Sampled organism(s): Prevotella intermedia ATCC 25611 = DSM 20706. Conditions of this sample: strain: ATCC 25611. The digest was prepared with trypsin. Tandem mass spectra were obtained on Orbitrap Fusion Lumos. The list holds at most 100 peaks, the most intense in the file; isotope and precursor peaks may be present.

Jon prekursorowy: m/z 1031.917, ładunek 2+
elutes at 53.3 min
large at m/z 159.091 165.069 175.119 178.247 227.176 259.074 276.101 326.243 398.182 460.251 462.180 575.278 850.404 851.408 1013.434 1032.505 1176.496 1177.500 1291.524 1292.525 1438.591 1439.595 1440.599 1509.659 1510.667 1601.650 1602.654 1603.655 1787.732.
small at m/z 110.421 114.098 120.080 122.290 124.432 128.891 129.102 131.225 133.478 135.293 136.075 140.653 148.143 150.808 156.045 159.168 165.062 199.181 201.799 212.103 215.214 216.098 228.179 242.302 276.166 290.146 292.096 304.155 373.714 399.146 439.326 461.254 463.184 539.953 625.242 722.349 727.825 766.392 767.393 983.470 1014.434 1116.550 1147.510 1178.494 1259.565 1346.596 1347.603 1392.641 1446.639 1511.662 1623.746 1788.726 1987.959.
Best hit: M(+15.99)QWYFDYM(+31.99)GAFDGLDR
Estimated confidence: very likely, 90%
Competing matches: n/a
Modified residues: oxidation on M1 and dioxidation on M8; Theoretical neutral mass: 2061.8237 Da; Bond coverage: 12 of 15; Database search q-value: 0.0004; Residues whose order the peaks leave open: M1-Q2, G9-A10, G13-L14
Annotated peaks:
m/z 460.251: y(4)
m/z 1438.591: y(12)
m/z 276.101: b(2)
m/z 462.180: b(3)
m/z 1176.496: y(10)
m/z 1291.524: y(11)
m/z 175.119: y(1)
m/z 1439.595: y(12) iso1
m/z 1602.654: y(13) iso1
m/z 1601.650: y(13)
m/z 850.404: y(8)
m/z 1013.434: y(9)
m/z 1787.732: y(14)
m/z 1292.525: y(11) iso1
m/z 1177.500: y(10) iso1
m/z 259.074: b(2)-NH3
m/z 575.278: y(5)
m/z 1603.655: y(13) iso2
m/z 159.091: imm W
m/z 398.182: b(3)-CH4SO
m/z 851.408: y(8) iso1
m/z 1440.599: y(12) iso2
m/z 1788.726: y(14) iso1
m/z 136.075: imm Y
m/z 461.254: y(4) iso1
m/z 463.184: b(3) iso1
m/z 212.103: b(2)-CH4SO
m/z 722.349: y(6)
m/z 120.080: imm F
m/z 625.242: b(4)
m/z 1178.494: y(10) iso2
m/z 1014.434: y(9) iso1
m/z 290.146: y(2)
m/z 292.096: M(+31.99)GA internal